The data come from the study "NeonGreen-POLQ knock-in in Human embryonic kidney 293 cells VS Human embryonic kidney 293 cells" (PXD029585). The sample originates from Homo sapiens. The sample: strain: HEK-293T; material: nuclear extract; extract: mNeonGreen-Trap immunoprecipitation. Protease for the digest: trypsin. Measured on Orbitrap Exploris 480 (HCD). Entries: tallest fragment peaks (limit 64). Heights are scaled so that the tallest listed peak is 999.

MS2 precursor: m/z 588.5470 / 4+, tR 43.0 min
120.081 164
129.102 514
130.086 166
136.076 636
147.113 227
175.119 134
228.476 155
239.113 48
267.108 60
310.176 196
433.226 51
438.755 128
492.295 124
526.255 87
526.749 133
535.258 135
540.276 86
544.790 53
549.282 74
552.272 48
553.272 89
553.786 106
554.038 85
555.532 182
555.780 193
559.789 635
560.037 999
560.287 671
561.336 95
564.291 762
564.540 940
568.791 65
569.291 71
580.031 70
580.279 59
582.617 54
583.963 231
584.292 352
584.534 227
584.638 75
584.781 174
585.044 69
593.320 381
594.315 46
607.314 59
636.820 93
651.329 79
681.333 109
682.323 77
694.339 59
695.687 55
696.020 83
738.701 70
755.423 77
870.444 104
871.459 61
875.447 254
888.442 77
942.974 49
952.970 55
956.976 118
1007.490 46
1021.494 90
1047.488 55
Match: HETRLVEVDSGRQIEYEYK (very high)
Mods: none; Chemical formula: C102H159N29O35; Monoisotopic mass: 2350.1553 Da; Mass error: +1.5 ppm; Cleavages seen: 9 of 18; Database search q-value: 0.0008; Precursor neutral mass: 2350.159 Da
Ions assigned: 147.113 -> y1 +K | 310.176 -> y2 +Y | 636.820 -> y10++ | 694.339 -> y11++ +D | 695.687 -> y17+++ | 738.701 -> y18+++ +E | 267.108 -> b2 +HE | 433.226 -> b7++ | 540.276 -> b9++ +VD | 875.447 -> b15++ | 583.963 -> b15+++ | 956.976 -> b16++ +Y | 1021.494 -> b17++ +E | 681.333 -> b17+++ | 129.102 -> y1-H2O | 130.086 -> y1-NH3 | 555.780 -> y8-H2O++ | 584.781 -> y9-NH3++ | 239.113 -> a2 | 584.292 -> precursor-NH3++++ | 136.076 -> imm Y | 696.020 -> y17+++ isotope